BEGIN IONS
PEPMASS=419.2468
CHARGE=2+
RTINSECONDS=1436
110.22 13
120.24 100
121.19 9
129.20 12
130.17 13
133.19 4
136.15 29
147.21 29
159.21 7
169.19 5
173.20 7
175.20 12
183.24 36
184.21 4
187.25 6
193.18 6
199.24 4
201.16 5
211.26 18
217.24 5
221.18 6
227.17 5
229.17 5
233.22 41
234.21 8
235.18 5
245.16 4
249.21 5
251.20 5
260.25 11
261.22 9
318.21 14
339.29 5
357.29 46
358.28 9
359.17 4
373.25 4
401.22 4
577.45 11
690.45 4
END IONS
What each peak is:
129.20: y1-H2O+
130.17: y1-NH3+
136.15: immonium Y
147.21: y1+
233.22: a2+
260.25: y2+
261.22: b2+
318.21: b3+
339.29: y3-H2O+
357.29: y3+
358.28: y3+ M+1
577.45: y5+
690.45: y6+
Proposed peptide: FIGYPIK
P(correct): 0.99
Modifications: none
Elemental formula: C43H64N8O9
Error: -0.7 ppm
Share of listed intensity explained: 44%
Cleavages seen: 6 of 6
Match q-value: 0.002
Measured neutral mass: 836.479 Da
Cleavage: one end was not made by the enzyme
Order taken from the database: none

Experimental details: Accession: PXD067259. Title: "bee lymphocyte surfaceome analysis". Source organism: Apis mellifera. Conditions of this sample: material: hemocytes; extract: cell-surface tryptic shaving peptides. Enzyme used for proteolysis: trypsin. Fragment spectra were generated by HCD and measured on Orbitrap Exploris 240. Fragment masses are of low resolution, good to about 0.5 m/z.